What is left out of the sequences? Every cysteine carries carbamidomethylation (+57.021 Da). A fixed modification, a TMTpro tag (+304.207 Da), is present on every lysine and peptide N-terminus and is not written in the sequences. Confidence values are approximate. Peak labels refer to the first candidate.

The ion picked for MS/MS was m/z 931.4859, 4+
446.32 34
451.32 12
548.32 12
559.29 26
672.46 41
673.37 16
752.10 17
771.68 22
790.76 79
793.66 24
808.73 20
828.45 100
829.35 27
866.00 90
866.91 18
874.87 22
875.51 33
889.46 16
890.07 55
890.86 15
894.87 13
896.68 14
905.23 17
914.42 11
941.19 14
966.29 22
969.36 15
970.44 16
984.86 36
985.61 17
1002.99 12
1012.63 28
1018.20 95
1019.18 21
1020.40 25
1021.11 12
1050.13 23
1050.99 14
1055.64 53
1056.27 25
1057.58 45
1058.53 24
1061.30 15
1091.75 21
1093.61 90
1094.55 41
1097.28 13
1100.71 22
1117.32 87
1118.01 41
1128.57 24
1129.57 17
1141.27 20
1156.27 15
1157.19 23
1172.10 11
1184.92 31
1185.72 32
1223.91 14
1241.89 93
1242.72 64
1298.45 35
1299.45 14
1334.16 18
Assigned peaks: 446.32 y4+, 559.29 y5+, 672.46 y6+, 771.68 y7+, 828.45 y8+, 1057.58 y10+, 1128.57 y11+, 875.51 y26+++, 1100.71 b6+, 941.19 b14++, 1020.40 b16++, 1184.92 b19++, 1298.45 b21++, 1334.16 b22++, 1241.89 b20++ or y12+, 673.37 y6+ isotope, 829.35 y8+ isotope, 1058.53 y10+ isotope, 1129.57 y11+ isotope
Top candidate: LYQVEYAMEAIGHAGTCLGILANDGVLLAAER [99%]
Modified residues: only the fixed ones
Elemental formula: C158[13C]7H265N41[15N]2O50S2
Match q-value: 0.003
From protein: Proteasome subunit alpha type-4 (PSMA4, P25789)
Protein's organism: Homo sapiens

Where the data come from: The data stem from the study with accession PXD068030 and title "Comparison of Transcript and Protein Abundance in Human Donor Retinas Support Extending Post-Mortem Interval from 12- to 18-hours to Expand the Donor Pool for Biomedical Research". The sample derives from Homo sapiens. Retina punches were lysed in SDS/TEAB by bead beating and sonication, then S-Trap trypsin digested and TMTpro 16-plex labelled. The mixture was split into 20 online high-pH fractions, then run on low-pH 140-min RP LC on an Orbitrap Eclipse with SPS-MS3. The sample: material: retina (macular punch inferior to fovea); mixed in multiplex: post-mortem interval 12 h and 18 h, 7 donors; fraction: high pH fraction 35% acetonitrile. Protein digestion was performed with trypsin. Precursors were fragmented using CID; instrument: Orbitrap Eclipse. Fragment masses are of low resolution, good to about 0.5 m/z.